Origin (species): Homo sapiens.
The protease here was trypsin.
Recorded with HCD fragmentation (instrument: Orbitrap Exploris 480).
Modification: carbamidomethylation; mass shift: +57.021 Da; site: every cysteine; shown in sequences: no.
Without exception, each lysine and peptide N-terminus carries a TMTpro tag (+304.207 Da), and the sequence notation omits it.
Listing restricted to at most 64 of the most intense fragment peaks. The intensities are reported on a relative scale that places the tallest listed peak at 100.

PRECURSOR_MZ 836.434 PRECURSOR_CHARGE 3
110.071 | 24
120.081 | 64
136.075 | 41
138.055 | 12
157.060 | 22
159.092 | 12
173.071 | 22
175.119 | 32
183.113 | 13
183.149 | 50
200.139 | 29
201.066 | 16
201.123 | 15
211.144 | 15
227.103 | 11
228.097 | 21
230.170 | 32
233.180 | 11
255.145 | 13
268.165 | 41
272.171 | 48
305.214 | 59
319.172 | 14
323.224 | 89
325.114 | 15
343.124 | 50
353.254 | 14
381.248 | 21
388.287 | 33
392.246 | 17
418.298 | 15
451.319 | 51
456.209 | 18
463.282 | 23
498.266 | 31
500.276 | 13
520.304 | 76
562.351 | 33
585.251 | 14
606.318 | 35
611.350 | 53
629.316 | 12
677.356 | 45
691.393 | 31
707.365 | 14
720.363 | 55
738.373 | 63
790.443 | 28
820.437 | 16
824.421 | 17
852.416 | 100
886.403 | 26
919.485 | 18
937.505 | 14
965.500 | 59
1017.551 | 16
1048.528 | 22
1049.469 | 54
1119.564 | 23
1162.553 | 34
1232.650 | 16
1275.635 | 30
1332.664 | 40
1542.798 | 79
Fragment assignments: y(1) +R at 175.12; y(2) +P at 272.17; y(4) +PE at 498.27; y(5) +L at 611.35; y(7) +CD at 886.40; y(8) +Y at 1049.47; y(9) +L at 1162.55; y(10) +L at 1275.64; y(11) +G at 1332.66; y(13) +PI at 1542.80; b(1) +S at 392.25; b(2) +A at 463.28; b(3) +G at 520.30; b(4) +W(+31.99) at 738.37; b(5) +N at 852.42; b(6) +I at 965.50; b(9) +PIG at 1232.65; y(2)-NH3 at 255.15; y(10)-H2O++ at 629.32; b(4)-H2O at 720.36; a(5) at 824.42; a(6) at 937.51; internal-IP-CO at 183.15; internal-IP at 211.14; internal-PE at 227.10; internal-PIG at 268.17; internal-IPIG at 381.25; imm Y at 136.08; imm W at 159.09; intact tag at 305.21
Best candidate: SAGW(+31.99)NIPIGLLYCDLPEPR - very likely, 90%
Chemical formula: C107[13C]7H176N26[15N]2O33S; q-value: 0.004; Protein's organism: Homo sapiens; Stretches of unproven order: P7-I8, C13-D14, P16-E17